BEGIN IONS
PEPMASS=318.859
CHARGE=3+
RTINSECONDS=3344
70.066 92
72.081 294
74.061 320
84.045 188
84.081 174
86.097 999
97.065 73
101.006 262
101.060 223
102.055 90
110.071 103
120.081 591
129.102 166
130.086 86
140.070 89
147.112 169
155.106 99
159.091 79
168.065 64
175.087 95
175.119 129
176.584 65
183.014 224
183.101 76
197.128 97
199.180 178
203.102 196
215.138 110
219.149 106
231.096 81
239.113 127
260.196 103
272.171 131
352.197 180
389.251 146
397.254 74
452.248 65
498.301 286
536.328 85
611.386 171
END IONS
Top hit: TELITHLK
Confidence: firm, 99%
Alternative assignments: none in contention
Modifications: none
Bond coverage: 6 of 7
From protein: Myosin-5 (MYO5, Q04439)
Species: Saccharomyces cerevisiae
Order taken from the database: T1-E2
Peak identities:
m/z 74.061: y1(2+)
m/z 84.045: Imm-E-H2O
m/z 84.081: Imm-K-NH3
m/z 86.097: Imm-L/I
m/z 102.055: Imm-E
m/z 110.071: Imm-H
m/z 129.102: y1-H2O
m/z 130.086: y1-NH3
m/z 147.112: y1
m/z 203.102: a2
m/z 231.096: b2
m/z 260.196: y2
m/z 352.197: internal ITH
m/z 397.254: y3
m/z 498.301: y4
m/z 611.386: y5

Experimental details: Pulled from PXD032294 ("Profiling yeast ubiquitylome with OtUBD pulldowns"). Sample source (organism): Saccharomyces cerevisiae. Experimental condition: material: whole cell lysate, affinity pulldown eluate; medium: YPD; time: mid-exponential phase. Digest: trypsin. Data were collected on Q Exactive.